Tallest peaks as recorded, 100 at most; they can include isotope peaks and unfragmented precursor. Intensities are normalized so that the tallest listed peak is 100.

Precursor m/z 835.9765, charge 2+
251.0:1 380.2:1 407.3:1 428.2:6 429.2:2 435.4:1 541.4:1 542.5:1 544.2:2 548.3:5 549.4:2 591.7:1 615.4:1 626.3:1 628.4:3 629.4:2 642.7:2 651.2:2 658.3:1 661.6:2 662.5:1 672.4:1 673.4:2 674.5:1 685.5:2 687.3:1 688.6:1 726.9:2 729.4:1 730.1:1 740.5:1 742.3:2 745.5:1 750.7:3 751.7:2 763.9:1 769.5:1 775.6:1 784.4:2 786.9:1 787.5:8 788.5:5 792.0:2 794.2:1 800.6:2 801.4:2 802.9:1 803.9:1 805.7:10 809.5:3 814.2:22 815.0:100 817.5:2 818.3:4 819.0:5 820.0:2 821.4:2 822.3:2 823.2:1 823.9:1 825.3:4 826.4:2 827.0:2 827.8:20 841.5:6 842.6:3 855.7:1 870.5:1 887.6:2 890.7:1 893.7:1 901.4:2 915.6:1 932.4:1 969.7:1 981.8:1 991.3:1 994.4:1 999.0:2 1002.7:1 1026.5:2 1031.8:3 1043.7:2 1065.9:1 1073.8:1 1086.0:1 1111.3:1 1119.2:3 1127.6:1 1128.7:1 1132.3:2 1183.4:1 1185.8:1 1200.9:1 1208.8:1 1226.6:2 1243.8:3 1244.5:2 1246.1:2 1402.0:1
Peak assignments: none made
Best hit: none found
Neutral mass: 1669.938 Da

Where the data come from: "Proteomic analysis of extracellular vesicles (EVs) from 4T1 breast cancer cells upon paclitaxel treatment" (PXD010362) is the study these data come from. Source organism: Mus musculus. Conditions of this sample: strain: 4T1; material: extracellular vesicles; treatment: paclitaxel; time: 72 h; medium: EV-depleted medium with 5% FBS. Which instrument? LTQ Orbitrap Elite. Fragment masses are of low resolution, good to about 0.5 m/z.